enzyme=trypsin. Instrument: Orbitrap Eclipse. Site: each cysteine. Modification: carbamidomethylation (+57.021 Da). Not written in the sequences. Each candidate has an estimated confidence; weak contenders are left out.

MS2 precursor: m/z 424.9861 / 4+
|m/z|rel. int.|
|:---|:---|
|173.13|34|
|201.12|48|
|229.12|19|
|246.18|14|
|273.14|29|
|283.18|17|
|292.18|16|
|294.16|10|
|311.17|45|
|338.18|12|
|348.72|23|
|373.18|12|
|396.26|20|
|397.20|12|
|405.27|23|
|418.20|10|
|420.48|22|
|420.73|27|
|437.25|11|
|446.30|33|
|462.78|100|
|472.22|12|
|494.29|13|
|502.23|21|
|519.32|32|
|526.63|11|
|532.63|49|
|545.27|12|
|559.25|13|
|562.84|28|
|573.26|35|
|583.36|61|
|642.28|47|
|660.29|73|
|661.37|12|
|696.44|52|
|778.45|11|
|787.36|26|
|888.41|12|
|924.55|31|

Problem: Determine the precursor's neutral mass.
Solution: Result 1695.915 Da; calc: (m/z − 1.00728) × 4.

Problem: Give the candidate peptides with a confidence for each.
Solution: TDREASIDILHSIVK
Conf.: very strong

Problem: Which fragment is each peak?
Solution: 246.18 is y2, 446.30 is y4, 583.36 is y5, 292.18 is y5++, 696.44 is y6, 348.72 is y6++, 405.27 is y7++, 924.55 is y8, 462.78 is y8++, 519.32 is y9++, 562.84 is y10++, 494.29 is y13+++, 532.63 is y14+++, 373.18 is b3, 502.23 is b4, 573.26 is b5, 660.29 is b6, 888.41 is b8, 283.18 is y5-H2O++, 396.26 is y7-H2O++, 642.28 is b6-H2O, 545.27 is a5, 420.48 is precursor-H2O++++, 420.73 is precursor-NH3++++, 173.13 is int SI-CO, 201.12 is int SI, 229.12 is int ID, 338.18 is int LHS, 437.25 is int HSIV, 472.22 is int DREA

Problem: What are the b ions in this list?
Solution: b3, b4, b5, b6 and b8.

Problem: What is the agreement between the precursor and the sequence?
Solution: m/z (calc) = 424.9862; error = -0.1 ppm.